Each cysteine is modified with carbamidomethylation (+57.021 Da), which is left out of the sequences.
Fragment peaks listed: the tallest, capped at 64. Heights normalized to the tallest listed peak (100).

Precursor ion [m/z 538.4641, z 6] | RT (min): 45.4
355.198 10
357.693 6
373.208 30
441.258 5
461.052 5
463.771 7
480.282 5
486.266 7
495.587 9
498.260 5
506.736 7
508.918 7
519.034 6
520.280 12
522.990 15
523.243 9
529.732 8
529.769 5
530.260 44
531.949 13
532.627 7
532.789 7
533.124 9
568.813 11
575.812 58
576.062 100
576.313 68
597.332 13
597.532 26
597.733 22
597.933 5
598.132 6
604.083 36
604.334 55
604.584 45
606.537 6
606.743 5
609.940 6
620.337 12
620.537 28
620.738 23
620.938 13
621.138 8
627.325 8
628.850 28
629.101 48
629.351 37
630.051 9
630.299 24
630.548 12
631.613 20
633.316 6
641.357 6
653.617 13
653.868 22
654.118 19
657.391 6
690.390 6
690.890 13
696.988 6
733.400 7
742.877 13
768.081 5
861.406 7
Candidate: KDNKEVVLPPISNRREVDFGPGVGRKGVY (0.60)
Observed mass: 3224.741 Da
Fragment ions: 357.69 b6^2+; 463.77 b8^2+; 486.27 b4; 568.81 y11^2+

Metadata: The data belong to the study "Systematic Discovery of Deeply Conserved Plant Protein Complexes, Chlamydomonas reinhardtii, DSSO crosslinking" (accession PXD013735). Organism of origin: Chlamydomonas reinhardtii. Experimental condition: run type: fraction series; strain: UTEX 90; material: whole-cell native extract; treatment: DSSO crosslinking (0.5 mM, 1 hour); extract: size exclusion chromatography fraction of native extract; fraction: SEC fraction 14. Cleavage enzyme: chymotrypsin. These are CID spectra acquired on Orbitrap Fusion Lumos.